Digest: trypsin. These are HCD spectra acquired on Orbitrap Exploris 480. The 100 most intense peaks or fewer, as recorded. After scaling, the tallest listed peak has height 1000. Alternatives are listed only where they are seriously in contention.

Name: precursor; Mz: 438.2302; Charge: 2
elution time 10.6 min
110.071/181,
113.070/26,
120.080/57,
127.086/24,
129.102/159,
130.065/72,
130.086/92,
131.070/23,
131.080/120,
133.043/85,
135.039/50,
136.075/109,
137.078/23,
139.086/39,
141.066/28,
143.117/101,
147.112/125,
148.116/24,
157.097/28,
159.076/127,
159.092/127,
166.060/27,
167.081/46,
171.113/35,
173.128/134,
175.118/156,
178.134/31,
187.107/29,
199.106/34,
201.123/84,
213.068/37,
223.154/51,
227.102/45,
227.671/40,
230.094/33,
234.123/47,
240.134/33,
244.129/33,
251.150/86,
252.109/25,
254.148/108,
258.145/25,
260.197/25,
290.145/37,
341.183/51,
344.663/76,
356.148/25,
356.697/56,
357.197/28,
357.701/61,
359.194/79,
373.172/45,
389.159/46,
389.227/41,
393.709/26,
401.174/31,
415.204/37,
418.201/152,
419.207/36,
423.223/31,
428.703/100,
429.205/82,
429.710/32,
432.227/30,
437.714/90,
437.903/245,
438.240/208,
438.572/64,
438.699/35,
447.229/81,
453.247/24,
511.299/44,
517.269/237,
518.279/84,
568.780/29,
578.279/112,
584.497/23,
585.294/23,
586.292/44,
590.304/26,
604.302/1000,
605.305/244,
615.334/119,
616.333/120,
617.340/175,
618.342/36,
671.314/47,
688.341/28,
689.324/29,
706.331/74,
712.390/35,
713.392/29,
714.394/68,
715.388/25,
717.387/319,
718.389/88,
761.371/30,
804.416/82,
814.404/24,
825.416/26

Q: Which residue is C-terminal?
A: Residue: arginine (R).

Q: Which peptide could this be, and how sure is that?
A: ASLSVQDR
Probability: 99%

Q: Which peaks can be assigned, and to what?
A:
175.12,y1 +R
290.15,y2 +D
418.20,y3 +Q
517.27,y4 +V
604.30,y5 +S
717.39,y6 +L
804.42,y7 +S
159.08,b2 +AS
359.19,b4 +LS
401.17,y3-NH3
586.29,y5-H2O
393.71,y7-H2O(2+)
141.07,b2-H2O
254.15,b3-H2O
341.18,b4-H2O
131.08,a2
419.21,y3 iso1
605.31,y5 iso1
718.39,y6 iso1

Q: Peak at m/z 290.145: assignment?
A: m/z 290.145 represents y2, namely the last 2 residues (DR), charge 1+.

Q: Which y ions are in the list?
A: y1, y2, y3, y4, y5, y6 and y7.

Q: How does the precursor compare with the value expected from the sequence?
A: m/z (calc) = 438.2327; error = -5.7 ppm.